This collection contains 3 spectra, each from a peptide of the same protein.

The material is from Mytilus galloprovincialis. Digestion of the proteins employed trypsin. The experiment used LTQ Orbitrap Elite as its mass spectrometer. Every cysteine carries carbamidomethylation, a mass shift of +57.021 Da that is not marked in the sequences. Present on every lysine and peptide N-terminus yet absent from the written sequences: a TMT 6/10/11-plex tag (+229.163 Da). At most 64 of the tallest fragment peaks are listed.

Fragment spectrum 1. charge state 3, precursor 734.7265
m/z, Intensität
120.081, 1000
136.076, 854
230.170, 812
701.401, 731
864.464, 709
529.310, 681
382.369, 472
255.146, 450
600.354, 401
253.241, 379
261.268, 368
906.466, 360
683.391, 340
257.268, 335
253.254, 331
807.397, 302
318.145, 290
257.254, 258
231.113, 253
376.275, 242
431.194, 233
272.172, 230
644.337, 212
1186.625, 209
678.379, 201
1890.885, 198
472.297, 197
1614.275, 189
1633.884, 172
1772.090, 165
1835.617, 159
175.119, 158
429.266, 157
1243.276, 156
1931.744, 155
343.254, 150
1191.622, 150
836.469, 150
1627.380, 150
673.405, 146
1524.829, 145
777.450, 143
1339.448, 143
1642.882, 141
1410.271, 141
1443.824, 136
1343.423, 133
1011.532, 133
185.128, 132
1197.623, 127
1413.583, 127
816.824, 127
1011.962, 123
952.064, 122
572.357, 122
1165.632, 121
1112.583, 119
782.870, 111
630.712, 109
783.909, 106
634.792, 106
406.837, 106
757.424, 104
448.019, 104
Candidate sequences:
1. IEQTYFTALVYDTGVPR (0.99)
Interpreted peaks: y1 = 175.119, y2 = 272.172, y5 = 529.310, y6 = 644.337, y7 = 807.397, y8 = 906.466, b1 = 343.254, b2 = 472.297, b3 = 600.354, b4 = 701.401, b5 = 864.464, b6 = 1011.532, b7 = 1112.583, y2-NH3 = 255.146, b4-H2O = 683.391, a3 = 572.357, a4 = 673.405, a5 = 836.469, int. AL = 185.128, imm(F) = 120.081, imm(Y) = 136.076, cleaved tag = 230.170

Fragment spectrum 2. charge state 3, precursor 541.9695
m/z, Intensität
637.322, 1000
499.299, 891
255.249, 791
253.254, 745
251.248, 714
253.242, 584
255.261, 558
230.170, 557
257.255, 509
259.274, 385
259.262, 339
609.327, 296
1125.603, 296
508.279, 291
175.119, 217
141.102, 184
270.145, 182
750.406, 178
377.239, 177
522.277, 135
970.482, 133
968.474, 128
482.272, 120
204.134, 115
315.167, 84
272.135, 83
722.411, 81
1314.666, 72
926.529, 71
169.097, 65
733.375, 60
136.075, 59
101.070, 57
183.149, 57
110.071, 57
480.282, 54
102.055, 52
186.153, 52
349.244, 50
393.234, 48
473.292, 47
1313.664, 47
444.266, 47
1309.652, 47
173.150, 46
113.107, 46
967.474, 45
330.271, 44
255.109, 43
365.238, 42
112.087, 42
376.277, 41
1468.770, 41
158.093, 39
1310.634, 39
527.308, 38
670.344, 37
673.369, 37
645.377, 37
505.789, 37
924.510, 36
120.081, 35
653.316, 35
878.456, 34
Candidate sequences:
1. YEMKDPLNR (0.99)
Interpreted peaks: y1 = 175.119, y4 = 499.299, b1 = 393.234, b2 = 522.277, b3 = 653.316, b4++ = 505.789, b5 = 1125.603, y1-NH3 = 158.093, y2-NH3 = 272.135, y4-NH3 = 482.272, a1 = 365.238, imm(E) = 102.055, imm(R-NH3) = 112.087, imm(Y) = 136.075, cleaved tag = 230.170

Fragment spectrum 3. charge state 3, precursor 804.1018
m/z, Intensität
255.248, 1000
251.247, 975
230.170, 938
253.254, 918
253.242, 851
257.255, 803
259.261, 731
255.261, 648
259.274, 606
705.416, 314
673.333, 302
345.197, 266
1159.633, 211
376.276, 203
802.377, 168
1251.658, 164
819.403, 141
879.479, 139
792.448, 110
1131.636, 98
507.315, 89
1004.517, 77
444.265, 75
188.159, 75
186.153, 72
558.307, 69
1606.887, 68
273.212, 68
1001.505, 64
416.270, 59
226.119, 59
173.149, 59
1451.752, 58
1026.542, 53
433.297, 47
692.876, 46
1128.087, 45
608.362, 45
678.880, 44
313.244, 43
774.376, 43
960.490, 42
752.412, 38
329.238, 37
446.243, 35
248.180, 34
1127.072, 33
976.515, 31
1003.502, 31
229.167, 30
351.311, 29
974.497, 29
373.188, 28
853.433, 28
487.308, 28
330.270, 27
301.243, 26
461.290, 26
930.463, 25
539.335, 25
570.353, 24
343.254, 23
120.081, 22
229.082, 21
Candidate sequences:
1. DVNDEKPQFSSPTMK (0.99)
Interpreted peaks: y1 = 376.276, y2 = 507.315, y3 = 608.362, y4 = 705.416, y5 = 792.448, y6 = 879.479, y7 = 1026.542, y9 = 1251.658, b1 = 345.197, b2 = 444.265, b3 = 558.307, b4 = 673.333, b5 = 802.377, b6 = 1159.633, b8++ = 692.876, a2 = 416.270, a6 = 1131.636, int. PQF = 373.188, imm(F) = 120.081, cleaved tag = 230.170

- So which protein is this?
  cellulase (MGAL_10B058072, A0A8B6CAT4).